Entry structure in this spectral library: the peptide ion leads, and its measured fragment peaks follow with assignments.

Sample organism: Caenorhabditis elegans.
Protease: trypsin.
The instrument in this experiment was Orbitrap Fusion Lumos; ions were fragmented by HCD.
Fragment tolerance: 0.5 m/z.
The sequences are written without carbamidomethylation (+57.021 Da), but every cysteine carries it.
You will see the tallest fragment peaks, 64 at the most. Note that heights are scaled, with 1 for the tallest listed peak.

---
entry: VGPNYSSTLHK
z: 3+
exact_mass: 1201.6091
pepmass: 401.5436
Mz: [207.15, 208.05, 212.11, 223.14, 240.88, 243.61, 250.02, 251.08, 252.17, 266.19, 269.08, 278.17, 284.15, 330.19, 331.30, 337.41, 343.67, 349.59, 352.08, 368.09, 369.42, 375.16, 387.18, 395.84, 397.30, 404.25, 411.25, 415.15, 418.20, 426.05, 432.28, 439.40, 445.28, 452.12, 457.21, 460.23, 473.10, 486.33, 488.57, 498.25, 514.36, 515.54, 523.84, 526.11, 531.36, 532.30, 543.99, 545.36, 552.52, 567.25, 568.26, 573.32, 585.32, 586.28, 654.34, 672.40, 673.42, 835.46, 836.43, 931.46, 932.35, 949.51, 950.50, 960.43]
intensity: [0.55, 0.14, 0.51, 0.11, 0.18, 0.10, 0.21, 0.20, 0.14, 0.48, 0.44, 0.10, 1.00, 0.10, 0.12, 0.10, 0.15, 0.15, 0.10, 0.16, 0.19, 0.27, 0.12, 0.14, 0.23, 0.40, 0.10, 0.11, 0.09, 0.09, 0.11, 0.13, 0.18, 0.19, 0.10, 0.09, 0.10, 0.15, 0.09, 0.40, 0.11, 0.28, 0.23, 0.21, 0.15, 0.10, 0.15, 0.10, 0.22, 0.51, 0.23, 0.19, 0.46, 0.13, 0.14, 0.95, 0.13, 0.51, 0.20, 0.12, 0.17, 0.52, 0.10, 0.13]
assignment: [null, null, null, null, null, null, null, null, null, "b5^2 or y2-H2O", null, null, "y2", null, null, null, null, null, null, null, null, null, null, "precursor-H2O^3", "y3", null, null, null, "y7^2", null, null, null, null, null, null, "b9^2", null, null, null, "y4", null, null, "y9^2", null, "b5", null, null, null, "y10^2", null, null, null, "y5", "y5 13C", null, "y6", "y6 13C", "y7", "y7 13C", null, null, "y8", "y8 13C", null]
Confidence: secure